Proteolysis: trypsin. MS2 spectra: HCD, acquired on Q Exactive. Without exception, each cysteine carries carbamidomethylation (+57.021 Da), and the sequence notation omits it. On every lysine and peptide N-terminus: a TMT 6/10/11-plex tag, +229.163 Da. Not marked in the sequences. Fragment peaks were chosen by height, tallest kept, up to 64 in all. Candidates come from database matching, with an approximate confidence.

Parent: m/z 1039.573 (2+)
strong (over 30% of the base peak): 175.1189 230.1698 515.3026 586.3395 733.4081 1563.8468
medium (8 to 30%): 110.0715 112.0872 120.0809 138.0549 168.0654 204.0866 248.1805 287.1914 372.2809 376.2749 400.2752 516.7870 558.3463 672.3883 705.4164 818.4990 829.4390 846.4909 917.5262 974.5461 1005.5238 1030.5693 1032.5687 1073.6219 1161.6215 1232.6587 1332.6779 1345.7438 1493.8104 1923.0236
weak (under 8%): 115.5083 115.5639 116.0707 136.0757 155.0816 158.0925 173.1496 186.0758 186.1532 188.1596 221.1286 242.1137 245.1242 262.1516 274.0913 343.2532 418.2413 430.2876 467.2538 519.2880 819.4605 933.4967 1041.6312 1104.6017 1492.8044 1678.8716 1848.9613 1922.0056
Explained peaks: 515.3026 b3 | 230.1698 whole tag | 733.4081 b5 | 586.3395 b4 | 175.1189 y1 | 1563.8468 y17 | 1232.6587 y14 | 846.4909 b6 | 120.0809 imm F | 287.1914 b1 | 1161.6215 y13 | 1005.5238 y11 | 917.5262 b7 | 705.4164 a5 | 400.2752 b2 | 558.3463 a4 | 974.5461 b8 | 1030.5693 parent-H2O^2 | 1073.6219 b9 | 372.2809 a2 | 112.0872 imm R-NH3 | 818.4990 a6 | 158.0925 y1-NH3 | 418.2413 y4 | 262.1516 y2 | 1104.6017 y12 | 245.1242 y2-NH3 | 519.2880 y5 | 1492.8044 y16 | 1678.8716 y18
Best hit: GLDAFIAGVGTGGTITGVSR
ID confidence: fairly high, 85%
Other possibilities: GLDAFIAGVGTGTGITGVSR [very low, 10%]
The order of two neighbouring residues is in doubt.
Molecular formula: C88[13C]4H153N24[15N]O29
Calculated monoisotopic mass: 2077.1371 Da
Bonds covered: 13 of 19
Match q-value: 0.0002
Measured neutral mass: 2077.131 Da